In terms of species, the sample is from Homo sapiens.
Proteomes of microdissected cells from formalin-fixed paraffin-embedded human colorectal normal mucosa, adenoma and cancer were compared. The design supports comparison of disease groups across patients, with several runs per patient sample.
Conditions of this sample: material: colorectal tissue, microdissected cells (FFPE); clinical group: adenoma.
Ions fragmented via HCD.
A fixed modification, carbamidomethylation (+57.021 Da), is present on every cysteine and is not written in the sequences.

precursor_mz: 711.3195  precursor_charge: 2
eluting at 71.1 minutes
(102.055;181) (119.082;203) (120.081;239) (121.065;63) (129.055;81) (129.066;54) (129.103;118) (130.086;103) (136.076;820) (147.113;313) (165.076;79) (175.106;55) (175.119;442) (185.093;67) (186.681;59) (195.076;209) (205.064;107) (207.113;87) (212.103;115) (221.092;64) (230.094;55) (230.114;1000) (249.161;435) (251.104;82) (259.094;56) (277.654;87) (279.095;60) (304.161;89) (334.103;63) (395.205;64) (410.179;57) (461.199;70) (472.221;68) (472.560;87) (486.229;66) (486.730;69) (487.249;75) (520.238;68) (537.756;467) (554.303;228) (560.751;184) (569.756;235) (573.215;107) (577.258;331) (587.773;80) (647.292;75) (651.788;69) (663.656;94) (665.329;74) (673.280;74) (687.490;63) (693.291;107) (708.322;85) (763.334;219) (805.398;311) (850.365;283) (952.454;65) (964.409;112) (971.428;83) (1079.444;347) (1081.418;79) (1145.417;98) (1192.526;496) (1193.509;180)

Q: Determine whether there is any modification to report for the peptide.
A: Yes, the peptide is modified: deamidation on N4.

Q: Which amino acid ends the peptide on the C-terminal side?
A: That is arginine (R).

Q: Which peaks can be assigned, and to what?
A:
m/z 102.055: Imm-E
m/z 175.119: y1
m/z 212.103: b2-H2O
m/z 230.114: b2
m/z 304.161: y2
m/z 520.238: y4
m/z 577.258: y5
m/z 651.788: y11-H2O²⁺
m/z 763.334: y6
m/z 850.365: y7
m/z 964.409: y8
m/z 971.428: b9-H2O
m/z 1079.444: y9
m/z 1192.526: y10

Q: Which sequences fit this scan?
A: TQIN[Deamidated]NSWGSEER
P(correct): 0.95